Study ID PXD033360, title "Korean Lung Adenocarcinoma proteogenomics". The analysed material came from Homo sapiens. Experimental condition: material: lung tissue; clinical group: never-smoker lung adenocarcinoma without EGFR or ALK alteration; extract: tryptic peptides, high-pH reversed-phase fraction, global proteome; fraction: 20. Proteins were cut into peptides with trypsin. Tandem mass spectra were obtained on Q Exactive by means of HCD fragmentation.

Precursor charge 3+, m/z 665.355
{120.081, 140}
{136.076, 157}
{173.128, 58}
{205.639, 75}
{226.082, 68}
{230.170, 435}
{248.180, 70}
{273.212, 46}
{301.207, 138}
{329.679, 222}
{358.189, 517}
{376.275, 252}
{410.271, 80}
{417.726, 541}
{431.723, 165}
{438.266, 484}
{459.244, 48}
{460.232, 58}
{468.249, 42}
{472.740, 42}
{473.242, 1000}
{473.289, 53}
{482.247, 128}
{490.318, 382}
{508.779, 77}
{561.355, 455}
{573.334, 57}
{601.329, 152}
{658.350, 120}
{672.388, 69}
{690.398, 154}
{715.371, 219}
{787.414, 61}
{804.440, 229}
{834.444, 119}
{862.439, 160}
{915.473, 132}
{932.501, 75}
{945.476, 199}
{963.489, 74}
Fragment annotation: y1 (376.275), y2 (490.318), y3 (561.355), y4 (690.398), y5 (804.440), y6 (932.501), b1 (301.207), b2 (438.266), b3 (601.329), b4 (658.350), b4 2+ (329.679), b5 (715.371), b5 2+ (358.189), b6 (862.439), b6 2+ (431.723), b7 (963.489), b7 2+ (482.247), y2-NH3 (473.289), y4-H2O (672.388), y5-NH3 (787.414), y6-NH3 (915.473), b7-H2O (945.476), b7-H2O 2+ (473.242), a1 (273.212), a2 (410.271), a3 (573.334), a6 (834.444), immonium F (120.081), immonium Y (136.076), cleaved tag (230.170)
Best match: [+229.1629]-AHYGGFTVQNEANK[+229.1629] [99%]
PTMs: a TMT 6/10/11-plex tag on the N-terminus and a TMT 6/10/11-plex tag on K14
Formula: C83[13C]8H138N22[15N]2O26
Calculated mass: 1993.0423 Da
Matched intensity: 86%
Bond coverage: 13 of 13
Order not shown by the fragments: none